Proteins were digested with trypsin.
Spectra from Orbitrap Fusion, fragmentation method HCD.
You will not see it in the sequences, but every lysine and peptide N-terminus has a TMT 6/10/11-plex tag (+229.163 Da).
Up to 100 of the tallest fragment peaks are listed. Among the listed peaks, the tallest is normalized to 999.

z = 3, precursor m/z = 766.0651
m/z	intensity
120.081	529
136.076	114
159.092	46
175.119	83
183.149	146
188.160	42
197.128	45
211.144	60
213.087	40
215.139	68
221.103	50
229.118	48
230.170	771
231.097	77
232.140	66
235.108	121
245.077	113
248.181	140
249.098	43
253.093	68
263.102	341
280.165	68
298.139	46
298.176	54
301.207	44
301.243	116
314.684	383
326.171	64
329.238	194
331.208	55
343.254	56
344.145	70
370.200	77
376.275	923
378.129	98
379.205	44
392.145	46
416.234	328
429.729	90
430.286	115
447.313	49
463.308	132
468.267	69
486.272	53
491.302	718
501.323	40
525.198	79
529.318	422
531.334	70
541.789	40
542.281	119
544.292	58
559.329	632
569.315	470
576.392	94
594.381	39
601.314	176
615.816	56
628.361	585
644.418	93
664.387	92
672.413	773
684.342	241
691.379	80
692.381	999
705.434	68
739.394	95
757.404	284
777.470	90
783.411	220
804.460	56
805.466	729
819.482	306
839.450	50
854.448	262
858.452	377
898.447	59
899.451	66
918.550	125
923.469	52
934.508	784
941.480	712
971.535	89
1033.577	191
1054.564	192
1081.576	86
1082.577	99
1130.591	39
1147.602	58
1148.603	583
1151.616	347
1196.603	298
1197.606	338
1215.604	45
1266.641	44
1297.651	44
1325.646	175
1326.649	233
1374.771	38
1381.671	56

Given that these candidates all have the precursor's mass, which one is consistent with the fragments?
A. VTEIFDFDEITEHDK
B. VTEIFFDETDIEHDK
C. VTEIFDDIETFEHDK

Option A. Ion types: b and y; matched: 20 for A, 13 for B and 12 for C.

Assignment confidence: 99%
Fragment matches:
120.081	immonium F
197.128	int. IT-H2O
213.087	int. TE-H2O
215.139	int. IT
230.170	intact tag
231.097	int. TE
235.108	int. FD-CO
245.077	int. DE
253.093	int. HD
263.102	int. FD
301.243	a1
314.684	y3^2
329.238	b1
370.200	y4-H2O^2
376.275	y1
378.129	int. DFD
379.205	y4^2
392.145	int. FDE
429.729	y5^2
430.286	b2
486.272	y6^2
491.302	y2
525.198	int. FDFD
531.334	a3
541.789	y7-H2O^2
542.281	y7-NH3^2
559.329	b3
628.361	y3
644.418	a4
672.413	b4
739.394	y4-H2O
757.404	y4
819.482	b5
858.452	y5
934.508	b6
971.535	y6
1081.576	b7
1082.577	y7-H2O
1196.603	b8
1197.606	b8 M+1
1215.604	y8
1297.651	a9
1325.646	b9
1326.649	b9 M+1